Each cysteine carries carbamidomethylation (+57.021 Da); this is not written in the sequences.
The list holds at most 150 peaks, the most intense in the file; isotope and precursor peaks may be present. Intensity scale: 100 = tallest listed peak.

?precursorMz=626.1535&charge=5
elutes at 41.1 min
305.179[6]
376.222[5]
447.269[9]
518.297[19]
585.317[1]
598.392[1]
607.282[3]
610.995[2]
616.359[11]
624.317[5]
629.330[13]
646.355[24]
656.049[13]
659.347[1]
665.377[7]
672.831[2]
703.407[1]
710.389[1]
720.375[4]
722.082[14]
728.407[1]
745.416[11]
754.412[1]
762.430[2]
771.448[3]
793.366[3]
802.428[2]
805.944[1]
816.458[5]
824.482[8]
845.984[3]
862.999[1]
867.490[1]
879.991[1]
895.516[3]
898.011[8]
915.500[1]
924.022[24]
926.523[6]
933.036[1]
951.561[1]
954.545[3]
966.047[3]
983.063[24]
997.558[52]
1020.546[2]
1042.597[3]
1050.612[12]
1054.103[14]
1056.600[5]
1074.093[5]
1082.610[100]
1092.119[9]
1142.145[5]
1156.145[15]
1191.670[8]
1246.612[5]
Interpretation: AQLQLAEIKHARLAM(+15.99)VGFLGFAVQAAATGK (0.90)
Formula: C141H232N40O38S
Theoretical neutral mass: 3125.7172 Da
Bond coverage: 14 of 29
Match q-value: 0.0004
Measured neutral mass: 3125.731 Da
Order not shown by the fragments: A1-E7, K9-M15, T28-K30
Fragment matches:
mz,ion
305.179,y3
376.222,y4
518.297,y6
616.359,b17^3
629.330,y7-NH3
646.355,y7
665.377,b18^3
710.389,y15-NH3^2
722.082,b20^3
728.407,y8-NH3
745.416,y8
754.412,b7
816.458,y9
845.984,b15^2
867.490,b8
895.516,b16^2
915.500,b17-NH3^2
924.022,b17^2
997.558,b18^2
1020.546,y11
1054.103,b19^2
1074.093,b20-NH3^2
1082.610,b20^2
1156.145,b21^2
1191.670,b22^2

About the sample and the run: Biological source: Arabidopsis thaliana. Sample details: strain: Col-0; time: 2.5 weeks growth; medium: soil, 16 hour photoperiod. The enzyme used for digestion was trypsin. Tandem mass spectra were obtained on Q Exactive.